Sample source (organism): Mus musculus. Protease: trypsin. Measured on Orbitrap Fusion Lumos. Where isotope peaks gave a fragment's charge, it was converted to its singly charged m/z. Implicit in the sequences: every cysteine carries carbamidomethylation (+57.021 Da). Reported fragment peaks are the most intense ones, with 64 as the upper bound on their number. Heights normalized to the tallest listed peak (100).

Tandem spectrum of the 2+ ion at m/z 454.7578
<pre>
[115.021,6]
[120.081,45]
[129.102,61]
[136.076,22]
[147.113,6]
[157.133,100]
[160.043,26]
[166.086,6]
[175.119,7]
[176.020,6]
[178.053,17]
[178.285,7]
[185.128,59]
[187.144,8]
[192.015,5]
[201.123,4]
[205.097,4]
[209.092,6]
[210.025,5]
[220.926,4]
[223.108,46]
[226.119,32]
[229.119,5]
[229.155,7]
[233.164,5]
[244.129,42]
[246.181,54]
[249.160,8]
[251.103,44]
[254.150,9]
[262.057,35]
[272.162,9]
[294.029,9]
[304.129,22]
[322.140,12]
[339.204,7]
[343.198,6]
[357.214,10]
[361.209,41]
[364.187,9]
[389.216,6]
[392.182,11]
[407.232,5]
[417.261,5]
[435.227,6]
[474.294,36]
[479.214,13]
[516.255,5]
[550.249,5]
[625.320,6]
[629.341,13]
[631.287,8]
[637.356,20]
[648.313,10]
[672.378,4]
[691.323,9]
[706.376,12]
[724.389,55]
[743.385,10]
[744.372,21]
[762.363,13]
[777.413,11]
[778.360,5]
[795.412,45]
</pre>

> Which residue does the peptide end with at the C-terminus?
V = valine.

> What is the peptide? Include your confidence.
#1 LASYLDKV | confident, 99%

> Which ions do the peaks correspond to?
246.181: y2 | 361.209: y3 | 474.294: y4 | 637.356: y5 | 724.389: y6 | 185.128: b2 | 272.162: b3 | 435.227: b4 | 229.155: y2-NH3 | 343.198: y3-H2O | 706.376: y6-H2O | 777.413: y7-H2O | 389.216: y7-H2O++ | 254.150: b3-H2O | 157.133: a2 | 407.232: a4 | 201.123: LD-CO internal | 223.108: SY-CO internal | 229.119: LD internal | 244.129: DK internal | 251.103: SY internal | 304.129: ASY-H2O internal | 322.140: ASY internal | 357.214: LDK internal | 364.187: SYL internal | 392.182: YLD internal | 479.214: SYLD internal | 136.076: imm(Y)

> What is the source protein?
Keratin, type I cytoskeletal 15 (Krt15, Q61414), residues 109 to 116 (not unique: other genes encoding it, 9).

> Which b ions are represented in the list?
b2, b3 and b4.

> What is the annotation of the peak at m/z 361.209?
The annotation at m/z 361.209 is y3, which stands for the last 3 residues (DKV), charge 1+.

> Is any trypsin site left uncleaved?
Count: 1. Location: after K7.